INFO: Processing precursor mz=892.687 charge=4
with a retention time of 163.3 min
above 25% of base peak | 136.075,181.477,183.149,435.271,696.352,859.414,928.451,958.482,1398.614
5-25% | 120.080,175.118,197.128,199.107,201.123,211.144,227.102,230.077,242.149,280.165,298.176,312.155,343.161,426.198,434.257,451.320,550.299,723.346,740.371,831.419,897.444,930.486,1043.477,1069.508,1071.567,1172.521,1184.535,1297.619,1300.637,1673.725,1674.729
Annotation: F immonium at 120.080, Y immonium at 136.075, y1 at 175.118, PI-CO internal at 183.149, VP internal at 197.128, PE-CO internal at 199.107, IS internal at 201.123, PI internal at 211.144, PE internal at 227.102, ND internal at 230.077, PIS-H2O internal at 280.165, PIS internal at 298.176, IND internal at 343.161, b1 at 434.257, y3 at 435.271, y4 at 550.299, b3 at 696.352, y5-NH3 at 723.346, y5 at 740.371, a4 at 831.419, b4 at 859.414, y7 at 928.451, a5 at 930.486, b5 at 958.482, y8 at 1043.477, y19-NH3++ at 1069.508, b6 at 1071.567, y9 at 1172.521, b8 at 1300.637, y11 at 1398.614, y14 at 1673.725, y14 isotope at 1674.729
Top hit: [TMTpro]-EFDYVINDLTAVPISTSPEEDSTW[Trp->Kynurenin]DFLR - very likely, 90%
Mods: a TMTpro tag on the N-terminus and oxidation to kynurenine on W24; Elemental formula: C154[13C]7H240N34[15N]2O55; Calculated mass: 3566.7265 Da; Explained intensity: 83%; Measured neutral mass: 3566.719 Da; Order not shown by the fragments: F2-D3, N7-D8, L9-I14, S15-S17, P18-E19, S22-T23, F26-L27

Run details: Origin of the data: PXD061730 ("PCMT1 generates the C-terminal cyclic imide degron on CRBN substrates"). Species in the dataset: Homo sapiens and Mus musculus. Experimental condition: run type: fraction series; material: hippocampus; tmt channels: wild type and Crbn knockout mice (4 each); fraction: 7. Digest: trypsin. The mass spectrometer used was Orbitrap Eclipse, with HCD as the fragmentation method.